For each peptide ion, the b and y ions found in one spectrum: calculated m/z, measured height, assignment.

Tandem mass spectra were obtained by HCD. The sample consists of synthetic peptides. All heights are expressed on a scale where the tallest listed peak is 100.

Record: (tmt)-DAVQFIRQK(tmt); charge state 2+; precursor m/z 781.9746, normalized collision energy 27
609.880  100 <y8^2+>
345.197  8 <b1>
515.303  7 <b3>
376.276  6 <y1>
643.361  6 <b4>
1218.752  6 <y8>
416.234  5 <b2>
1048.646  5 <y6>
504.334  4 <y2>
660.435  4 <y3>
594.340  3 <b8^2+>
790.430  3 <b5>
920.588  3 <y5>
1187.673  3 <b8>
574.361  2 <y7^2+>

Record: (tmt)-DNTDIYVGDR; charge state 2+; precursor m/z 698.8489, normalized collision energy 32
675.315  100 <b4>
175.119  77 <y1>
722.383  69 <y6>
788.399  38 <b5>
951.462  31 <b6>
1222.579  31 <b9>
345.197  23 <b1>
1052.501  23 <y9>
1050.531  15 <b7>
459.240  8 <b2>

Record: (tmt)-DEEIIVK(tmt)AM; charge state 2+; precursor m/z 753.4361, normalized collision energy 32
643.392  100 <b7^2+>
678.911  90 <b8^2+>
829.450  74 <b5>
716.366  66 <b4>
928.519  66 <b6>
603.282  48 <b3>
790.506  44 <y5>
578.353  43 <y3>
677.422  40 <y4>
903.590  32 <y6>
1032.632  29 <y7>
1161.675  26 <y8>
474.240  25 <b2>
345.197  21 <b1>

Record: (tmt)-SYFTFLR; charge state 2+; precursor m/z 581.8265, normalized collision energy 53
175.119  100 <y1>
317.202  69 <b1>
480.266  61 <b2>
627.334  31 <b3>
288.203  8 <y2>
728.382  7 <b4>
435.271  5 <y3>
536.319  2 <y4>
683.388  2 <y5>

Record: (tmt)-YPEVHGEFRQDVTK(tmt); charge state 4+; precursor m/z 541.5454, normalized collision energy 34
654.859  100 <y9^2+>
482.595  56 <y10^3+>
619.329  54 <b3>
718.397  30 <b4>
723.389  25 <y10^2+>
393.234  23 <b1>
561.827  20 <y7^2+>
529.930  18 <b11^3+>
515.618  16 <y11^3+>
477.323  14 <y2>
576.392  12 <y3>
626.348  9 <y8^2+>
376.276  8 <y1>
428.232  8 <b5^2+>
590.983  6 <y13^3+>
521.264  4 <b7^2+>
691.419  4 <y4>
456.742  3 <b6^2+>
562.953  2 <b12^3+>
772.923  2 <y11^2+>
819.477  2 <y5>
488.293  1 <y6^2+>
490.286  1 <b2>
794.391  1 <b11^2+>
885.970  1 <y13^2+>

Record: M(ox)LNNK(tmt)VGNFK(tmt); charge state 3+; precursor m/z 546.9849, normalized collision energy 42
694.409  100 <y4>
376.276  89 <y1>
523.344  47 <y2>
261.127  28 <b2>
637.387  27 <y3>
793.477  24 <y5>
632.893  22 <y7^2+>
689.914  22 <y8^2+>
575.871  15 <y6^2+>
375.170  8 <b3>
423.739  7 <b5^2+>
746.456  4 <y9^2+>

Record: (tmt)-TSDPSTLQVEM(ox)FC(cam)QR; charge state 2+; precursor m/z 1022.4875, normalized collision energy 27
533.277  100 <b3>
1511.698  16 <y12>
331.218  5 <b1>
175.119  4 <y1>
931.493  4 <b7>
418.250  3 <b2>
757.312  3 <y5>
1059.552  3 <b8>
717.362  2 <b5>
818.409  2 <b6>
886.355  2 <y6>
985.423  2 <y7>
1158.620  2 <b9>
1287.663  2 <b10>
463.208  1 <y3>
610.277  1 <y4>
1113.482  1 <y8>

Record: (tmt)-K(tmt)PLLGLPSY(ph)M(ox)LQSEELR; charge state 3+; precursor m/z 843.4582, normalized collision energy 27
540.881  100 <b6^2+>
724.810  68 <y11^2+>
1080.755  23 <b6>
1448.613  21 <y11>
455.828  17 <b4^2+>
484.339  13 <b5^2+>
288.203  9 <y2>
294.218  9 <b1^2+>
587.428  8 <b1>
175.119  7 <y1>
633.320  7 <y5>
399.286  6 <b3^2+>
948.527  6 <b12^2+>
1121.086  6 <b15^2+>
417.246  5 <y3>
632.923  5 <b8^2+>
761.379  5 <y6>
827.956  5 <b10^2+>
781.352  4 <y12^2+>
884.498  4 <b11^2+>
910.649  4 <b4>
967.670  4 <b5>
971.473  4 <y16^2+>
1177.628  4 <b16^2+>
589.407  3 <b7^2+>
874.463  3 <y7>
1056.564  3 <b14^2+>
1618.718  3 <y13>
546.288  2 <y4>
754.438  2 <b9^2+>

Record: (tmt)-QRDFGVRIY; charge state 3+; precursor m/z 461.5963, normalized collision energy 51
120.081  100 <Imm-F>
315.182  47 <b3^2+>
358.229  47 <b1>
417.227  21 <b5^2+>
607.356  17 <y5>
182.081  10 <y1>
754.425  9 <y6>
257.669  7 <b2^2+>
451.266  7 <y3>
388.716  6 <b4^2+>
833.447  6 <b5>
550.335  5 <y4>
776.425  5 <b4>
295.165  4 <y2>
466.761  3 <b6^2+>
629.357  3 <b3>
869.452  3 <y7>
514.330  2 <b2>
932.515  2 <b6>

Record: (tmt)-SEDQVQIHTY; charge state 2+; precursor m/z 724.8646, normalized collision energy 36
916.457  100 <b6>
689.330  66 <b4>
788.399  52 <b5>
561.272  35 <b3>
1029.541  34 <b7>
888.457  16 <y7>
420.188  12 <y3>
760.399  12 <y6>
583.804  6 <b8^2+>
634.328  6 <b9^2+>
446.245  5 <b2>
283.129  4 <y2>
182.081  3 <y1>
317.202  2 <b1>
380.703  1 <y6^2+>

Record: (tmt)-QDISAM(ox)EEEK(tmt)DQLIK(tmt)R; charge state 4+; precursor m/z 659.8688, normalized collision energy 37
443.805  100 <y5^2+>
473.256  34 <b2>
175.119  18 <y1>
539.663  14 <y9^3+>
586.340  14 <b3>
673.372  14 <b4>
744.409  14 <b5>
358.229  10 <b1>
453.634  10 <y7^3+>
496.648  10 <y8^3+>
875.932  10 <b11^2+>
582.677  6 <y10^3+>
808.990  6 <y9^2+>
821.452  6 <b15^3+>
873.512  6 <y10^2+>
501.319  4 <y6^2+>
679.948  4 <y7^2+>
722.073  4 <y14^3+>
886.604  4 <y5>
379.776  2 <y4^2+>
760.415  2 <y15^3+>

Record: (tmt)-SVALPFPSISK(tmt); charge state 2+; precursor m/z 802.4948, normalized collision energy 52
317.202  100 <b1>
416.271  78 <b2>
487.308  55 <b3>
463.308  14 <y2>
376.276  11 <y1>
600.392  9 <b4>
760.477  5 <y5>
576.392  3 <y3>
663.424  3 <y4>

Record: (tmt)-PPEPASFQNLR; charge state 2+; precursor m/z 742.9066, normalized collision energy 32
932.495  100 <y8>
553.318  95 <b3>
1158.590  84 <y10>
175.119  59 <y1>
808.440  31 <b6>
721.408  27 <b5>
1310.694  21 <b10>
955.509  19 <b7>
1197.610  16 <b9>
1083.567  14 <b8>
327.223  13 <b1>
288.203  11 <y2>
764.405  9 <y6>
1061.537  8 <y9>
402.246  7 <y3>
530.305  6 <y4>
677.373  6 <y5>
466.751  3 <y8^2+>
835.442  3 <y7>
579.799  2 <y10^2+>
650.371  2 <b4>
424.276  1 <b2>

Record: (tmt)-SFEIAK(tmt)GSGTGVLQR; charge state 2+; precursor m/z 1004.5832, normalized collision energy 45
593.313  100 <b3>
317.202  55 <b1>
175.119  44 <y1>
706.397  32 <b4>
464.271  30 <b2>
777.434  20 <b5>
874.474  13 <y9>
747.422  12 <b11^2+>
572.352  10 <y5>
416.262  8 <y3>
730.421  8 <y7>
817.453  8 <y8>
1302.769  7 <y11>
303.178  6 <y2>
673.399  4 <y6>
718.911  4 <b10^2+>
1231.732  4 <y10>
1415.853  4 <y12>
515.330  3 <y4>
668.387  3 <b9^2+>
616.370  2 <y10^2+>
639.877  2 <b8^2+>